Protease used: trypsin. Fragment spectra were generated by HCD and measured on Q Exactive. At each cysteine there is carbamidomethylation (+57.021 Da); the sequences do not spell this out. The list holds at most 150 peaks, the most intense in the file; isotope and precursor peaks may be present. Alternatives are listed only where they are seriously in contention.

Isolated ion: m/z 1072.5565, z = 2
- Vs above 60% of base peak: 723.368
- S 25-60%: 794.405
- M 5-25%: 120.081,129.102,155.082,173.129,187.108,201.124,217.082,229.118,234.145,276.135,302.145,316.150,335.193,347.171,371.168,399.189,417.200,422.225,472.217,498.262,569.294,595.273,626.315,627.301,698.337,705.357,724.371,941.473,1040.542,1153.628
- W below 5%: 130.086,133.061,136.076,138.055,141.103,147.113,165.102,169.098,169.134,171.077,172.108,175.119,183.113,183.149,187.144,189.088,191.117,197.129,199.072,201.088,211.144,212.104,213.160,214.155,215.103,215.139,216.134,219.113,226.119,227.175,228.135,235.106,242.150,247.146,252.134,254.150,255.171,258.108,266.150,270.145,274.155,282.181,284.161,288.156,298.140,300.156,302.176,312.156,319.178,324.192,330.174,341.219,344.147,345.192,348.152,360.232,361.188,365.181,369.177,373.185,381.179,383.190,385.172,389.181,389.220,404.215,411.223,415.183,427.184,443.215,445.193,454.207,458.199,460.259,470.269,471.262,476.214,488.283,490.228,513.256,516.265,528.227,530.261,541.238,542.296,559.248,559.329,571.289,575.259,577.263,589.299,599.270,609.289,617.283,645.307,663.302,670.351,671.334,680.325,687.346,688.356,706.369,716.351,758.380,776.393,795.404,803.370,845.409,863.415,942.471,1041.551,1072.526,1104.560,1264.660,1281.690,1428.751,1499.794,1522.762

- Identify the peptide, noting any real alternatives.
  SLTDVEAFQLVFAPGFSTSK, probability 0.90

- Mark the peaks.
  723.37 y7
794.41 y8
201.12 b2
173.13 a2
941.47 y9
422.23 y4
120.08 F immonium
417.20 b4
399.19 b4-H2O
705.36 y7-H2O
724.37 y7 13C
1040.54 y10
276.14 internal FQ
217.08 internal TD
335.19 y3
626.32 y6
569.29 y5
347.17 internal AFQ
498.26 b5-H2O
155.08 internal PG
627.30 b6-H2O
129.10 y1-H2O
229.12 internal VE
234.15 y2
316.15 internal TDV
1153.63 y11
698.34 b7-H2O
187.11 internal DV-CO
389.18 internal PGFS
300.16 internal VEA
776.39 y8-H2O
716.35 b7
147.11 y1
215.10 internal DV
460.26 internal AFQL
445.19 internal TDVE
284.16 b3-H2O
344.15 internal DVE
516.27 b5
415.18 internal DVEA
215.14 internal LT
645.31 b6
187.14 internal LT-CO
688.36 a7
490.23 internal PGFST
577.26 internal PGFSTS
795.40 y8 13C
389.22 internal FQL
219.11 internal AF
242.15 internal QL
341.22 internal QLV
169.10 internal AP
213.16 internal LV
942.47 y9 13C
476.21 internal EAFQ
1428.75 y13
1281.69 y12
199.07 internal TD-H2O
298.14 internal TDV-H2O
201.09 internal EA
373.19 internal FAPG
216.13 y2-H2O
130.09 y1-NH3
845.41 b8-H2O
1264.66 y12-NH3
404.22 y4-H2O
197.13 internal LT-H2O
863.42 b8
1041.55 y10 13C
1499.79 y14
171.08 internal ST-H2O
609.29 y6-NH3
1104.56 b10
226.12 internal APG
183.11 b2-H2O
191.12 internal AF-CO
189.09 internal ST
235.11 internal FS
214.16 internal QL-CO
141.10 internal AP-CO
247.15 internal VF

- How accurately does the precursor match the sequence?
  The mass error is +6.9 ppm, as the calculated m/z is 1072.5491.